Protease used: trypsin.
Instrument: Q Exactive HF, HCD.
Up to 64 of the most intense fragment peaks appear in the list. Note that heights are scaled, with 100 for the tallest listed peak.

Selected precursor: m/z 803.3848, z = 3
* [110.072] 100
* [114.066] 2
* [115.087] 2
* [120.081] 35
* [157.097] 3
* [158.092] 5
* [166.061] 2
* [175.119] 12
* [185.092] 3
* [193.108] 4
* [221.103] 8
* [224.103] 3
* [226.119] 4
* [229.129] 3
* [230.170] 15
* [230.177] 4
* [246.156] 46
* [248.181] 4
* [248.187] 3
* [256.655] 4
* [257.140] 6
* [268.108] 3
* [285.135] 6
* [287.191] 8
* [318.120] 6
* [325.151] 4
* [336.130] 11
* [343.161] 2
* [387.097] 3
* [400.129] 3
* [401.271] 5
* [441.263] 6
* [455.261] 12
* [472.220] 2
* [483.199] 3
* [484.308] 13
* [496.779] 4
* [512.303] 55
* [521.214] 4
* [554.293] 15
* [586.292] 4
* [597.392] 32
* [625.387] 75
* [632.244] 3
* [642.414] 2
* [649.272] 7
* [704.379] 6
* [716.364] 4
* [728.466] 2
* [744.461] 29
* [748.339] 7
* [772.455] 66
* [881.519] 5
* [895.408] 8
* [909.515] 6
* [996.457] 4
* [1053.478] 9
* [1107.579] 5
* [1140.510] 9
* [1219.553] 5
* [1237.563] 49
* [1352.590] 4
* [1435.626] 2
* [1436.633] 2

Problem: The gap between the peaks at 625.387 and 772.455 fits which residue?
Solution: The match is phenylalanine (F): gap 147.068, residue mass 147.068.

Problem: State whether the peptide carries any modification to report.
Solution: Yes. Reportable: a TMT 6/10/11-plex tag on the N-terminus, oxidation on M7 and carbamidomethylation on C16.

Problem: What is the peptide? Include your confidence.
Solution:
#1 (+229.16)-GPQLFHM(+15.99)DPSGTFVQC(+57.02)DAR (0.99)

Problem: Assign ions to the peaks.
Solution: 175.12: y1, 246.16: y2, 521.21: y4, 649.27: y5, 748.34: y6, 895.41: y7, 996.46: y8, 1053.48: y9, 1140.51: y10, 1237.56: y11, 1352.59: y12, 287.19: b1, 512.30: b3, 625.39: b4, 772.46: b5, 909.52: b6, 455.26: b6^2, 586.29: b8^2, 158.09: y1-17, 229.13: y2-17, 632.24: y5-17, 1219.55: y11-18, 1435.63: y13-64, 1107.58: b8-64, 484.31: a3, 597.39: a4, 744.46: a5, 881.52: a6, 157.10: PS-28 internal, 185.09: PS internal, 226.12: PQ internal, 257.14: FH-28 internal, 285.14: FH internal, 343.16: PSGT internal, 400.13: HM(+15.99)D internal, 110.07: H immonium, 120.08: F immonium, 230.17: whole tag, 1436.63: y13-64 13C

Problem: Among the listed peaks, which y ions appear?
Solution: y1, y2, y4, y5, y6, y7, y8, y9, y10, y11 and y12.

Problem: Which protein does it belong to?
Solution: Proteasome subunit alpha type-5 (PSMA5, P28066), residues 150 to 168.